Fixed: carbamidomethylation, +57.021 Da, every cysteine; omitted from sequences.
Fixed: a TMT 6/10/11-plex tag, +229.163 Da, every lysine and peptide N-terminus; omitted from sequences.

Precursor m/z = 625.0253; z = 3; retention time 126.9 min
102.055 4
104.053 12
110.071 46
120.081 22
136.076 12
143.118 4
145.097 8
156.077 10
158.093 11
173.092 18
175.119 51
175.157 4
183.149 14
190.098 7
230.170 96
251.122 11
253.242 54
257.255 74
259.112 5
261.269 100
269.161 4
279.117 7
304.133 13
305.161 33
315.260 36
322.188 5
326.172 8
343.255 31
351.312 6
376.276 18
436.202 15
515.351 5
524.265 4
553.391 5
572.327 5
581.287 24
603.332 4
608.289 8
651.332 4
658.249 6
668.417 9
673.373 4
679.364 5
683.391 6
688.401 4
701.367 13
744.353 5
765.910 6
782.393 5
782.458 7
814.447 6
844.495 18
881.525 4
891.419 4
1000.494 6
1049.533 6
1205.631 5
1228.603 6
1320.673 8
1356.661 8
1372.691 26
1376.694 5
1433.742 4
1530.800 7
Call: IPIDCGDIDIKR
Conf.: very high
Explained intensity: 29% | Bonds covered: 7 of 11
Marked peaks: y1 +R = 175.119, y8 = 1205.631, y8++ = 603.332, y9 +D = 1320.673, y10 +I = 1433.742, y11 +P = 1530.800, y11++ = 765.910, b1 +I = 343.255, b3 +PI = 553.391, b4 +D = 668.417, b7 +CGD = 1000.494, b9 +ID = 1228.603, y1-NH3 = 158.093, y2-NH3 = 515.351, a1 = 315.260, intact tag = 230.170

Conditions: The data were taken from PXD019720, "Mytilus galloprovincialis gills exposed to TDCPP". Organism: Mytilus galloprovincialis. Sample conditions: run type: fraction series; material: gills; mixed conditions: control, solvent control (acetone) and TDCPP 10 µg/L at 7 and 28 days; extract: high pH reversed-phase peptide fraction; fraction: fraction 4. Peptides were generated by digestion with trypsin. Recorded on LTQ Orbitrap Elite.